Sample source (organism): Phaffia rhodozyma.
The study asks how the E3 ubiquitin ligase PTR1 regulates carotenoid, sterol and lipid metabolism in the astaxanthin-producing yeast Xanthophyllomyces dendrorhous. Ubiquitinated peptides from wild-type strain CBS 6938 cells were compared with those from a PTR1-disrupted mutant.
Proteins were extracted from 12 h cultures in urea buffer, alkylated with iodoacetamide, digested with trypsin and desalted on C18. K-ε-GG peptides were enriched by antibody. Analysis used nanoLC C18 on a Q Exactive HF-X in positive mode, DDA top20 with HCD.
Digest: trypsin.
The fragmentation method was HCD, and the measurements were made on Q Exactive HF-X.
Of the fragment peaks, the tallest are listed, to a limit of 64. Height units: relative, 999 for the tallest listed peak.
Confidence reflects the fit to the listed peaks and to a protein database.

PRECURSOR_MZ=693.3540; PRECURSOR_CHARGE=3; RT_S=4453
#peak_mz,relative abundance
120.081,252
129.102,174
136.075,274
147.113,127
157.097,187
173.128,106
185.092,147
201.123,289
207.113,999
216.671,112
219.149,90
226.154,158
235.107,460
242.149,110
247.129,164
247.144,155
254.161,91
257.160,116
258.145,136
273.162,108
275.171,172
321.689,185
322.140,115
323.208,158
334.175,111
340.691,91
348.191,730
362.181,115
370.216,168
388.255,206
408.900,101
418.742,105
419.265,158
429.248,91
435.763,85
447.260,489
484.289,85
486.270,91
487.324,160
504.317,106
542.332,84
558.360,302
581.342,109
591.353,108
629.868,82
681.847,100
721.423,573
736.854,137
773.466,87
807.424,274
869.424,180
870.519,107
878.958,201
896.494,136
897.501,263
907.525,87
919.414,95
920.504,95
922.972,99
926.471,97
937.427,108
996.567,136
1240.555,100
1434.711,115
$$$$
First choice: SFSPPKPADDESVYAVIQK (0.99)
Cleavages seen: 10 of 18; Measured neutral mass: 2077.040 Da
Peak identities:
120.081	Imm-F
129.102	y1-H2O+
136.075	Imm-Y
147.113	y1+
207.113	a2+
235.107	b2+
257.160	y2-H2O+
258.145	y2-NH3+
275.171	y2+
322.140	b3+
323.208	PPK internal
334.175	VYA internal
388.255	y3+
447.260	YAVI internal
487.324	y4+
558.360	y5+
721.423	y6+
878.958	y16++
907.525	y8+
1240.555	b12-H2O+
1434.711	y13+